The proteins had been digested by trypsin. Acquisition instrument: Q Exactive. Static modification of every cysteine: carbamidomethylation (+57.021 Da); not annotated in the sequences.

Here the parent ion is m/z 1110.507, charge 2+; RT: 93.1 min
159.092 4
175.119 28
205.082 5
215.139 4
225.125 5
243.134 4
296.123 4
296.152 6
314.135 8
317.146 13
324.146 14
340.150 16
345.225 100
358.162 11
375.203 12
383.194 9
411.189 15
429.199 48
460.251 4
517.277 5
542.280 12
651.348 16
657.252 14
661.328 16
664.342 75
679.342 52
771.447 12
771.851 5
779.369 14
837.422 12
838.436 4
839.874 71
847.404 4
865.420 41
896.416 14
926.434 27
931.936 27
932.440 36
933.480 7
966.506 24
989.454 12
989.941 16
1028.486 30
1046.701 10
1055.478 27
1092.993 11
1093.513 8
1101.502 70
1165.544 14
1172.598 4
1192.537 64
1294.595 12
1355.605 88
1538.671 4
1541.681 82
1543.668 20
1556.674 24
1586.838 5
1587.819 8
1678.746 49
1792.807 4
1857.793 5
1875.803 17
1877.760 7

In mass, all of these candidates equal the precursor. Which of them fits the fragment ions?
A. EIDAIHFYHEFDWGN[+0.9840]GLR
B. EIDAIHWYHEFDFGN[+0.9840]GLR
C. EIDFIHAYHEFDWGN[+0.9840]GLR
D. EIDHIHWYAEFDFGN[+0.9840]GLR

Option B.

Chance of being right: 0.99
Explained peaks: 159.092 [imm(W)], 175.119 [y1], 215.139 [a2], 225.125 [b2-H2O], 243.134 [b2], 296.152 [int. HW-CO], 324.146 [int. HW], 340.150 [b3-H2O], 345.225 [y3], 358.162 [b3], 411.189 [b4-H2O], 429.199 [b4], 460.251 [y4], 517.277 [y5], 542.280 [b5], 651.348 [a6], 661.328 [b6-H2O], 664.342 [y6], 679.342 [b6], 779.369 [y7], 837.422 [a7], 839.874 [y13 2+], 847.404 [b7-H2O], 865.420 [b7], 896.416 [y14 2+], 926.434 [y8], 931.936 [y15 2+], 932.440 [y15 2+ 13C], 989.454 [y16 2+], 1028.486 [b8], 1055.478 [y9], 1101.502 [prec-H2O 2+], 1165.544 [b9], 1192.537 [y10], 1294.595 [b10], 1355.605 [y11], 1538.671 [b12-H2O], 1541.681 [y12], 1556.674 [b12], 1678.746 [y13], 1857.793 [b15-H2O], 1875.803 [b15]